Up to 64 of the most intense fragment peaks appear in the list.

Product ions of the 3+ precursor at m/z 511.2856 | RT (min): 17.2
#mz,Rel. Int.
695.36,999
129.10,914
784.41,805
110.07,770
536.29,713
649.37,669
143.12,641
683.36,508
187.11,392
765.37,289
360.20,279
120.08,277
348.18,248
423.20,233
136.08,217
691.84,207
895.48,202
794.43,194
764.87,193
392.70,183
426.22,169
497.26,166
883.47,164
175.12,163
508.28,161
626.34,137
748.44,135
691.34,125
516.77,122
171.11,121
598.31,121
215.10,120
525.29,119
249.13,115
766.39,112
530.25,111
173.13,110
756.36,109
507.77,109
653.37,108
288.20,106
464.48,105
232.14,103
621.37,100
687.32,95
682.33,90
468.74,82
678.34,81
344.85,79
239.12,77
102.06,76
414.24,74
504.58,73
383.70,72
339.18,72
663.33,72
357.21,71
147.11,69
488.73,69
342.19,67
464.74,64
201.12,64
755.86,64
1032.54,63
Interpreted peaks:
- y1 +R, 175.12
- y3 +NH, 426.22
- y4 +V, 525.29
- y5 +T, 626.34
- y6 +G, 683.36
- y6++, 342.19
- y7 +T, 784.41
- y7++, 392.70
- y8 +V, 883.47
- b4, 423.20
- b5 +L, 536.29
- b6 +L, 649.37
- b7 +V, 748.44
- y7-H2O, 766.39
- y7-H2O++, 383.70
- y12-H2O++, 653.37
- a6, 621.37
- H immonium, 110.07
Ranking:
1) HADVLLVTGTVNHR, 99%
Mods: none; Monoisotopic mass: 1530.8267 Da; Error: +5.4 ppm; Explained intensity: 39%; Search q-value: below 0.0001; Taxon: Nitratidesulfovibrio vulgaris; Measured neutral mass: 1530.835 Da
Further peaks fit a co-eluting peptide: AVKDVFGYEHTVPTHQGR/4 at m/z 511.02, with b2 171.11, y2 232.14, y3 360.20, b4 414.24, y5 598.31, y6 695.36, y7 794.43, y8 895.48, y9 1032.54

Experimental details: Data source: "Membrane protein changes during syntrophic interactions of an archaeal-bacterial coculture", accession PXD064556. Species in the dataset: Nitratidesulfovibrio vulgaris str. Hildenborough and Methanococcus maripaludis S2. Experimental condition: material: whole cells; medium: CCMA medium, anaerobic, 37 °C; time: stationary phase. The digest was prepared with trypsin. These are HCD spectra acquired on Orbitrap Exploris 480.